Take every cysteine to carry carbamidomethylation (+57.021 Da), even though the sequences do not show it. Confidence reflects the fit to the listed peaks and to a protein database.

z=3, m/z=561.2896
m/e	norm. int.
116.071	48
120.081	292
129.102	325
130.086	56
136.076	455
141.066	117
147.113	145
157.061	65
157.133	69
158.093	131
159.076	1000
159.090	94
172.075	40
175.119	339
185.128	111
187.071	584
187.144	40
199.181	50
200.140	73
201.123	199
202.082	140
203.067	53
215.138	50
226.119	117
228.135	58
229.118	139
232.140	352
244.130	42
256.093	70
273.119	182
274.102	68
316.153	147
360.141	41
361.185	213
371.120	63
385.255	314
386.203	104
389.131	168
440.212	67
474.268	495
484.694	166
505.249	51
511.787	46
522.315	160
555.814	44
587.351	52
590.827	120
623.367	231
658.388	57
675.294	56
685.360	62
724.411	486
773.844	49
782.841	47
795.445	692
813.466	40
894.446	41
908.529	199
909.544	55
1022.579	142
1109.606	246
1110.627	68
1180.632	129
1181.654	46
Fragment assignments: 175.119 = y1 +R, 385.255 = y3 +PI, 522.315 = y4 +H, 623.367 = y5 +T, 724.411 = y6 +T, 795.445 = y7 +A, 908.529 = y8 +L, 1022.579 = y9 +N, 511.787 = y9^2, 1109.606 = y10 +S, 1180.632 = y11 +A, 590.827 = y11^2, 187.071 = b2 +DA, 274.102 = b3 +S, 389.131 = b4 +D, 158.093 = y1-NH3, 256.093 = b3-H2O, 371.120 = b4-H2O, 159.076 = a2, 157.133 = int(IA-CO), 185.128 = int(IA), 200.140 = int(NL-CO), 201.123 = int(DI-CO), 202.082 = int(SN), 203.067 = int(SD), 228.135 = int(NL), 229.118 = int(DI), 273.119 = int(ASN), 316.153 = int(SDI), 386.203 = int(IASN)
Matches:
#1 DASDIASNLATTHPIR	confident, 99%
Monoisotopic mass: 1680.8431 Da; Mass error: +2.3 ppm; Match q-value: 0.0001; From protein: 14-3-3 domain-containing protein (DPMN_086258, A0A9D3YH81); Position in protein: 156-171; Organism: Dreissena polymorpha

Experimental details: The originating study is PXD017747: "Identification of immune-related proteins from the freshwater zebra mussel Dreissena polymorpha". The sample originates from Dreissena polymorpha. The proteins had been digested by trypsin. The instrument in this experiment was Q Exactive HF.